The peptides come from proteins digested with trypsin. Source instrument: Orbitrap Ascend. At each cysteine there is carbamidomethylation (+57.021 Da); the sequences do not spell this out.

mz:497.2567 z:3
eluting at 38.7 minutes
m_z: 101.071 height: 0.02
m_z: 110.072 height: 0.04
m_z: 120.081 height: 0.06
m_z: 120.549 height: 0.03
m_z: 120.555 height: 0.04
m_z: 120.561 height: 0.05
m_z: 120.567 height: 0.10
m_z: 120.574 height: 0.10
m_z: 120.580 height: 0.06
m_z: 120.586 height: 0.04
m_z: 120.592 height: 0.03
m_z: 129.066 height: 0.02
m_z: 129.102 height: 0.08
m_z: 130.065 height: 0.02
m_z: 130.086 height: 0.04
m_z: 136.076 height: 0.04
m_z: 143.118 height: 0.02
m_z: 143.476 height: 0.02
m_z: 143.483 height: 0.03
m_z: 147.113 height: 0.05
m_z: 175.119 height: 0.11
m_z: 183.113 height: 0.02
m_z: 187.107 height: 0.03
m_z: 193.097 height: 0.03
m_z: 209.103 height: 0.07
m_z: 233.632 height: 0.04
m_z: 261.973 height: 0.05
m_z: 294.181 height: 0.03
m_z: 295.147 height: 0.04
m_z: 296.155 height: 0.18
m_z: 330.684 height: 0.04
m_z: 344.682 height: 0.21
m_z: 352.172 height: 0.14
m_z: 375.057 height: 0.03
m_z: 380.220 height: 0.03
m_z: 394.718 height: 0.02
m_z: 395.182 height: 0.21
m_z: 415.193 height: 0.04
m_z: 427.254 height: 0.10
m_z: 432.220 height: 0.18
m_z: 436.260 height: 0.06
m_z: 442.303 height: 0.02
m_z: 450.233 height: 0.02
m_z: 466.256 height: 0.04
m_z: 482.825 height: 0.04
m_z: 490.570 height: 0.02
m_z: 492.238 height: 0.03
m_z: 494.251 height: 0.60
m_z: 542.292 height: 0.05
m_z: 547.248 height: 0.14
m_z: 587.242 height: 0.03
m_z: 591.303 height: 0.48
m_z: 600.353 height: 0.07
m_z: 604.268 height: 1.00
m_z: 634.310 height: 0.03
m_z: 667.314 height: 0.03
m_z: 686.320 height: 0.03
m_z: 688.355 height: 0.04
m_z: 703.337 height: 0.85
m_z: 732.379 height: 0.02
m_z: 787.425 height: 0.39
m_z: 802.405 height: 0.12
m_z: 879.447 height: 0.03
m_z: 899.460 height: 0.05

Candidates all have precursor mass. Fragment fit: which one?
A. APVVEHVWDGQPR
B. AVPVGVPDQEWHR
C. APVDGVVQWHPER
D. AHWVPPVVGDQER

D

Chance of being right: 0.99
Annotation: 101.071: immonium Q, 110.072: immonium H, 175.119: y1, 209.103: b2, 294.181: int(VPP), 296.155: b5++, 344.682: b6++, 352.172: y6++, 395.182: b3, 415.193: y3-NH3, 432.220: y3, 450.233: y8++, 466.256: a4, 494.251: b4, 547.248: y4, 587.242: y5-NH3, 591.303: b5, 604.268: y5, 688.355: b6, 703.337: y6, 787.425: b7, 802.405: y7, 899.460: y8